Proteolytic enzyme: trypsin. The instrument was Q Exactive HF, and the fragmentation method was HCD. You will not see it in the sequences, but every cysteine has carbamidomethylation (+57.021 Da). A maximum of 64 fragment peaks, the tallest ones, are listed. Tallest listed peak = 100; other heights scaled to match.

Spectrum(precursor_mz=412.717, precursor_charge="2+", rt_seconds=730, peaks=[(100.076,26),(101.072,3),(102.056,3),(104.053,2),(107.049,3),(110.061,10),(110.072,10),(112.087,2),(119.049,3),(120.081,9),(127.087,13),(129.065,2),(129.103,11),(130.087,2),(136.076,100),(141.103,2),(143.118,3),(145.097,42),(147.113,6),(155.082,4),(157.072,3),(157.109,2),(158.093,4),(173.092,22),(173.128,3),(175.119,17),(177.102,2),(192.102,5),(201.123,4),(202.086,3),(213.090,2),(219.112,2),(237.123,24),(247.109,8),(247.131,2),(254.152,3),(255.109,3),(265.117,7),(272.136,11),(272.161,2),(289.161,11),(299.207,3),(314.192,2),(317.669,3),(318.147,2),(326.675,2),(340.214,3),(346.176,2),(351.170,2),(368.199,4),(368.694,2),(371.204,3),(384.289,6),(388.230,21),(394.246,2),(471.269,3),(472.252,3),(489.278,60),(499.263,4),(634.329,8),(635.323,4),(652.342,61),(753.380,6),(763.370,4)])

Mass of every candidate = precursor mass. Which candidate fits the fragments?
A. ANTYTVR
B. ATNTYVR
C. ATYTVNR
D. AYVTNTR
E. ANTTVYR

Candidate C: ATYTVNR. Matched b and y ions per candidate: 2 for A, 5 for B, 7 for C, 2 for D and 2 for E.

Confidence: 99%
Annotated peaks:
imm(Y)	136.076
y5	652.342
y4	489.278
a2	145.097
int. TY-CO	237.123
b2	173.092
y3	388.230
y1	175.119
y2	289.161
y2-NH3	272.136
int. TY-H2O	247.109
y5-H2O	634.329
int. TY	265.117
b2-H2O	155.082
int. TV	201.123
y1-NH3	158.093
y3-NH3	371.204
y4-H2O	471.269
y4-NH3	472.252
y5-H2O 2+	317.669
int. TV-CO	173.128
b3-H2O	318.147
imm(R-NH3)	112.087
y5 2+	326.675
y1-H2O	157.109